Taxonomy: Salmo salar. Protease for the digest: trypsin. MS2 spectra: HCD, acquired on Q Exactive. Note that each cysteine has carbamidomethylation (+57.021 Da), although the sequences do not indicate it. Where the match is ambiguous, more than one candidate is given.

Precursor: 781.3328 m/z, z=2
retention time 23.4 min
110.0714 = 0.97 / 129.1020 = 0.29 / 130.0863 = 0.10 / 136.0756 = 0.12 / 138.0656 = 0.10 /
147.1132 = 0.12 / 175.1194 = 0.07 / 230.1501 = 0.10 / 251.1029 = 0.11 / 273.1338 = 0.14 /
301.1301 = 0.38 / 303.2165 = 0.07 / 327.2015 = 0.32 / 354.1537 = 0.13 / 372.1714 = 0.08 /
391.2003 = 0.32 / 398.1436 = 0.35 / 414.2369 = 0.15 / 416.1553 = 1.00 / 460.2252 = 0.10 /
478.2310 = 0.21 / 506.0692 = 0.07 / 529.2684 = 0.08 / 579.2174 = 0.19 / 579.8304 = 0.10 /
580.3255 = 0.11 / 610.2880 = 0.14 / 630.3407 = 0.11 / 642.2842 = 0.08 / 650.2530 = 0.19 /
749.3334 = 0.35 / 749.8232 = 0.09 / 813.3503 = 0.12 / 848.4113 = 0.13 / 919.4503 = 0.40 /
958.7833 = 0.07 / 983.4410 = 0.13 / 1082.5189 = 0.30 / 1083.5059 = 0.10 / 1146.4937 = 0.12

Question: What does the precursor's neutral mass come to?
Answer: The value is 1560.651 Da, the product of (m/z − 1.00728) and 2.

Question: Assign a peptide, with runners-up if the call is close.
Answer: DYHYAVGYDSPM[Oxidation]K
Confidence in the match: very strong

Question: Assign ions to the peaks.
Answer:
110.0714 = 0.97 imm. H / 129.1020 = 0.29 y_1-H2O / 130.0863 = 0.10 y_1-NH3 / 136.0756 = 0.12 imm. Y / 138.0656 = 0.10 unknown /
147.1132 = 0.12 y_1 / 175.1194 = 0.07 unknown / 230.1501 = 0.10 y_2-CH4SO / 251.1029 = 0.11 a_2 / 273.1338 = 0.14 int YH-CO /
301.1301 = 0.38 int YH / 303.2165 = 0.07 unknown / 327.2015 = 0.32 y_3-CH4SO / 354.1537 = 0.13 unknown / 372.1714 = 0.08 unknown /
391.2003 = 0.32 y_3 / 398.1436 = 0.35 b_3-H2O / 414.2369 = 0.15 unknown / 416.1553 = 1.00 b_3 / 460.2252 = 0.10 y_4-H2O /
478.2310 = 0.21 y_4 / 506.0692 = 0.07 unknown / 529.2684 = 0.08 unknown / 579.2174 = 0.19 b_4 / 579.8304 = 0.10 unknown /
580.3255 = 0.11 unknown / 610.2880 = 0.14 y_11-CH4SO 2+ / 630.3407 = 0.11 unknown / 642.2842 = 0.08 y_11 2+ / 650.2530 = 0.19 b_5 /
749.3334 = 0.35 b_6 / 749.8232 = 0.09 unknown / 813.3503 = 0.12 y_7 / 848.4113 = 0.13 y_8-CH4SO / 919.4503 = 0.40 y_9-CH4SO /
958.7833 = 0.07 unknown / 983.4410 = 0.13 y_9 / 1082.5189 = 0.30 unknown / 1083.5059 = 0.10 unknown / 1146.4937 = 0.12 y_10

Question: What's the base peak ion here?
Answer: The signal at m/z 416.1553 corresponds to b_3, namely the first 3 residues (DYH), charge 1+.

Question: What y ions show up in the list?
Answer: y1, y3, y4, y7, y9, y10 and y11.